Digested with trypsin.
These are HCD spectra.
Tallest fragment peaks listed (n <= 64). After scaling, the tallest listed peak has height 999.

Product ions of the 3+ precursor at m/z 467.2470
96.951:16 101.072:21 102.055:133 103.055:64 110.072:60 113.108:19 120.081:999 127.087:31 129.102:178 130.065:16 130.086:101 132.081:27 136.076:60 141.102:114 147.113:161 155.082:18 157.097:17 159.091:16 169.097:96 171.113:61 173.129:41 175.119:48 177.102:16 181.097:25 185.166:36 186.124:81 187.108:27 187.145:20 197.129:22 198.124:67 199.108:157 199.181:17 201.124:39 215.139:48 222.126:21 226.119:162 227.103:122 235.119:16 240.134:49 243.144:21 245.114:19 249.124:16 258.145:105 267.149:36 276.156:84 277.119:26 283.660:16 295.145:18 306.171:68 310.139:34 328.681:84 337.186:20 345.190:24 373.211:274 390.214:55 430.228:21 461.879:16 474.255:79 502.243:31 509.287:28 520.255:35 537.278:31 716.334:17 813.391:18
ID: [Carbamidomethyl]-FGKFFEITPEK, probability 45%; FGK[Carbamidomethyl]FFEITPEK, probability 30%; another sequence or form, probability 25%
Observed mass: 1398.719 Da
Peak annotations under the best match:
96.951 16 ?
101.072 21 ?
102.055 133 immonium E
103.055 64 ?
110.072 60 ?
113.108 19 ?
120.081 999 immonium F
127.087 31 ?
129.102 178 y1-H2O
130.065 16 ?
130.086 101 y1-NH3
132.081 27 ?
136.076 60 ?
141.102 114 ?
147.113 161 y1
155.082 18 ?
157.097 17 ?
159.091 16 ?
169.097 96 ?
171.113 61 internal TP-CO
173.129 41 ?
175.119 48 ?
177.102 16 a1
181.097 25 internal TP-H2O
185.166 36 ?
186.124 81 internal GK
187.108 27 y3++
187.145 20 internal IT-CO
197.129 22 internal IT-H2O
198.124 67 ?
199.108 157 internal TP
199.181 17 ?
201.124 39 ?
215.139 48 internal IT
222.126 21 ?
226.119 162 ?
227.103 122 internal PE
235.119 16 ?
240.134 49 ?
243.144 21 ?
245.114 19 ?
249.124 16 internal FE-CO
258.145 105 y2-H2O
267.149 36 internal FF-CO
276.156 84 y2
277.119 26 internal FE
283.660 16 ?
295.145 18 internal FF
306.171 68 ?
310.139 34 ?
328.681 84 ?
337.186 20 ?
345.190 24 ?
373.211 274 y3
390.214 55 b3
430.228 21 ?
461.879 16 ?
474.255 79 y4
502.243 31 ?
509.287 28 a4
520.255 35 b4-NH3
537.278 31 b4
716.334 17 ?
813.391 18 b6